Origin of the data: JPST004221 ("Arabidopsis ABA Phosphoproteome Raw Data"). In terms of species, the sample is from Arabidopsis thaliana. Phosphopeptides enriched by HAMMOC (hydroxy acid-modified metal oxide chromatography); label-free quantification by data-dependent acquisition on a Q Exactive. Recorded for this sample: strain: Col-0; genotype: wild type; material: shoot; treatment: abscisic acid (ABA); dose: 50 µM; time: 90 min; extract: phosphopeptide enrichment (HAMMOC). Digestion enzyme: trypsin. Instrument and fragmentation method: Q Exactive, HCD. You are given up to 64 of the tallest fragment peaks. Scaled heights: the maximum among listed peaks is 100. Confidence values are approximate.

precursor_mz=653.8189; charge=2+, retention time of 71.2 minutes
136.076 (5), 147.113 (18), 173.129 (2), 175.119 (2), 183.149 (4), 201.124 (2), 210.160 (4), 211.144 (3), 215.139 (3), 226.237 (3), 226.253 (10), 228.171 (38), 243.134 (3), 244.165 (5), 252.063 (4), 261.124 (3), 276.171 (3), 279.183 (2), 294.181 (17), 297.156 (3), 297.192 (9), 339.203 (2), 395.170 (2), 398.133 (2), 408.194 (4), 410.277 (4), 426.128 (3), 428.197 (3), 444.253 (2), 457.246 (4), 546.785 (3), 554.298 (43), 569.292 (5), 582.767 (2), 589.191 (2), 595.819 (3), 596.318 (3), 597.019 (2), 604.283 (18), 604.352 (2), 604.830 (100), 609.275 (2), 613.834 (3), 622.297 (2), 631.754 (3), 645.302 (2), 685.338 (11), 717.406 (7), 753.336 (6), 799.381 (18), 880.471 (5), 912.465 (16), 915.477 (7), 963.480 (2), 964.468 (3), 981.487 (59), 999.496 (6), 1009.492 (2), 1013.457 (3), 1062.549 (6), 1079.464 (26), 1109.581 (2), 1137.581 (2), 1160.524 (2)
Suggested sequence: VKS(+79.97)INMPYFK - near certain
Mass error: +3.1 ppm | Share of listed intensity explained: 80% | Cleavages seen: 9 of 9 | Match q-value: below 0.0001 | Measured neutral mass: 1305.623 Da | Residues the ladder does not order: none
Annotation:
mz,ion
604.830,prec-H3PO4++
981.487,y8-H3PO4
554.298,y4
228.171,b2
1079.464,y8
147.113,y1
799.381,y6
604.283,y9++
294.181,y2
912.465,y7
685.338,y5
297.192,b3-H3PO4
915.477,b8-H3PO4
753.336,b6
1062.549,b9-H3PO4
136.076,Y immonium
210.160,b2-H2O
408.194,PYF internal
457.246,y3
410.277,b4-H3PO4
1013.457,b8
261.124,PY internal
211.144,b2-NH3
276.171,y2-H2O
622.297,b5
1109.581,y9-H3PO4
1160.524,b9
645.302,prec-NH3++
395.170,b3